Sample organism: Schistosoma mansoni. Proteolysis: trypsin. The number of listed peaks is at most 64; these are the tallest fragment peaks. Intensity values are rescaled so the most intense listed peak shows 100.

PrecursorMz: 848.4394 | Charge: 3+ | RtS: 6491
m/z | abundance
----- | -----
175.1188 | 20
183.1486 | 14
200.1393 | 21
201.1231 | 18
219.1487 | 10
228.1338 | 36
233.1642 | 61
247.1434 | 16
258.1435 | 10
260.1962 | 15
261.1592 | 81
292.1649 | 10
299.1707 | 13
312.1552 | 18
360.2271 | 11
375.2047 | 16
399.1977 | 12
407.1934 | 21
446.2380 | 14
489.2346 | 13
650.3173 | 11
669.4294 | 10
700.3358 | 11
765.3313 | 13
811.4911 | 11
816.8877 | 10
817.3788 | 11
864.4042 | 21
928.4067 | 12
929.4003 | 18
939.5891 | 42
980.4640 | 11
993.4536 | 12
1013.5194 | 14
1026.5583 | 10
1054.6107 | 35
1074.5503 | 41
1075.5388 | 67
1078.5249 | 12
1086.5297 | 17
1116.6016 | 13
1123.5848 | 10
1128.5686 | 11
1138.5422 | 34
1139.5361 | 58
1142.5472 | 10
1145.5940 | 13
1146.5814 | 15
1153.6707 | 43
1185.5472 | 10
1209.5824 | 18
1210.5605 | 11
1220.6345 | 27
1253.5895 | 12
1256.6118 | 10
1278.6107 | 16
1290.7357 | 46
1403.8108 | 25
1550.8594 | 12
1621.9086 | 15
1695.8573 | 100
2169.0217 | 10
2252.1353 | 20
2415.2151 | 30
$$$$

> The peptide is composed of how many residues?
A total of 22 residues.

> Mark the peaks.
y2 260.1962
b2 292.1649
b3 407.1934
y7 669.4294
y9 939.5891
b8 993.4536
y10 1054.6107
b20++ 1142.5472
y11 1153.6707
b10 1253.5895
y12 1290.7357
y13 1403.8108
y14 1550.8594
y15 1621.9086
y20 2252.1353
y21 2415.2151

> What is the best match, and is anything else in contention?
KYDINC[Carbamidomethyl]QAFLHVDNRPGAALLK (90%)